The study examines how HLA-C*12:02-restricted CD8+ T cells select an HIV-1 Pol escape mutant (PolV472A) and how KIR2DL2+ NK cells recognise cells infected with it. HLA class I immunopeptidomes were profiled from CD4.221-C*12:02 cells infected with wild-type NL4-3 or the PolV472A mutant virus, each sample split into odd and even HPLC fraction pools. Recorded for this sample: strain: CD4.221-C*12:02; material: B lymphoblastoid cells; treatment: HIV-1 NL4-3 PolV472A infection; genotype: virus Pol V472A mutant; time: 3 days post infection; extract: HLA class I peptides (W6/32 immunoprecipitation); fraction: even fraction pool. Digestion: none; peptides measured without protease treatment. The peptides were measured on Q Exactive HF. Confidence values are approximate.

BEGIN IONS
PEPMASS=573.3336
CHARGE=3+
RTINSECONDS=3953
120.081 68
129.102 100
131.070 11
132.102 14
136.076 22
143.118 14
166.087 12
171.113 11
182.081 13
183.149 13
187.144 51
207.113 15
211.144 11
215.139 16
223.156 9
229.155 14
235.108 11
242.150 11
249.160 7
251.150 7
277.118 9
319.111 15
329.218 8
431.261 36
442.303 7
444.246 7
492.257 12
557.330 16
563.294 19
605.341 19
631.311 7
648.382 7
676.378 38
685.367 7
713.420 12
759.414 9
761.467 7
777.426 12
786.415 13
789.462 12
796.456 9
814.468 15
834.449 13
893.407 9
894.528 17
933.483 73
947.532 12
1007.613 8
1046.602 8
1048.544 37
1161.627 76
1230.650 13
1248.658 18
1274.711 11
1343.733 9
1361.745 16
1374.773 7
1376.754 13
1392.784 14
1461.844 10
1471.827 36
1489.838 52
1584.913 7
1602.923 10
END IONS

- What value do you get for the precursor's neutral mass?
  Taking the proton mass 1.00728 off the m/z and then multiplying by 3 gives 1716.979 Da.

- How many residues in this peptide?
  It contains 17 residues.

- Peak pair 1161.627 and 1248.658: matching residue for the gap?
  The spacing comes out at 87.031. That corresponds to serine (S), residue mass 87.032.

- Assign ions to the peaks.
  132.102 -> y1 | 229.155 -> y2 | 492.257 -> b5 | 563.294 -> b6 | 676.378 -> b7 | 777.426 -> b8 | 834.449 -> b9 | 1048.544 -> b11 | 1161.627 -> b12 | 1248.658 -> b13 | 1376.754 -> b14 | 1489.838 -> b15 | 211.144 -> y2-H2O | 1602.923 -> y16-H2O | 759.414 -> b8-H2O | 1230.650 -> b13-H2O | 1471.827 -> b15-H2O | 648.382 -> a7 | 1461.844 -> a15 | 329.218 -> internal LSK | 442.303 -> internal LSKI | 444.246 -> internal DLSK

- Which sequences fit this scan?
  PASVHALTGVDLSKIPL
ID confidence: 90%
Also possible: none

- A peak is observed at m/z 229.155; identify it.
  What appears at m/z 229.155 is y2, namely the last 2 residues (PL), charge 1+.

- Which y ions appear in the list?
  y1 and y2.

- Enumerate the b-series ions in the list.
  b5, b6, b7, b8, b9, b11, b12, b13, b14 and b15.